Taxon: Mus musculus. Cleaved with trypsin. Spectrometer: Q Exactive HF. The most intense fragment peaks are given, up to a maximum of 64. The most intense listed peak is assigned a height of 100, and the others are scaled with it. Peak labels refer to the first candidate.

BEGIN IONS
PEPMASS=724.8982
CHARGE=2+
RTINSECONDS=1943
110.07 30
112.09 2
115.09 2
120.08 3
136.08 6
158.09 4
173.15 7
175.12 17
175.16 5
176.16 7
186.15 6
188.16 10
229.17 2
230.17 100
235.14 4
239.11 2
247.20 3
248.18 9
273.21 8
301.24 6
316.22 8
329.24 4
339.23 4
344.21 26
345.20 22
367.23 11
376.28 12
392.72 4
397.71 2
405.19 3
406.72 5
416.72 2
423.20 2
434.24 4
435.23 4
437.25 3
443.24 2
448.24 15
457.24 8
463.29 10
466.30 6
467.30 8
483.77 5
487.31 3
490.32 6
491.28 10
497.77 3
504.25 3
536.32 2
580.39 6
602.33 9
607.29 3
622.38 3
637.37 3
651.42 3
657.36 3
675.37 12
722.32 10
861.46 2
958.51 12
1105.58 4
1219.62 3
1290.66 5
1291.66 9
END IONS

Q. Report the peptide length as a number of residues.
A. Peptide length = 10 residues.

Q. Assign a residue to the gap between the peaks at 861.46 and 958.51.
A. The gap is 97.05, which matches proline (P), residue mass 97.05.

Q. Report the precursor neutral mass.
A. The calculation (m/z − 1.00728) × 2 returns 1447.782 Da.

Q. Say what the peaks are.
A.
imm. H: 110.07
imm. R-NH3: 112.09
imm. F: 120.08
imm. Y: 136.08
y1-NH3: 158.09
y1: 175.12
whole tag: 230.17
a1: 316.22
b1: 344.21
b5-H2O++: 397.71
b5++: 406.72
PSHT internal: 423.20
y3: 437.25
b6-H2O++: 448.24
b6++: 457.24
a2: 463.29
b2: 491.28
b7-H2O++: 497.77
y4: 536.32
y5: 637.37
b4-H2O: 657.36
b4: 675.37
y7: 861.46
y8: 958.51
y9: 1105.58

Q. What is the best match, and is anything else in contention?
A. [TMT6plex]-NFPSHTVYVR [0.99]

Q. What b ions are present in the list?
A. b1, b2, b4, b5 and b6.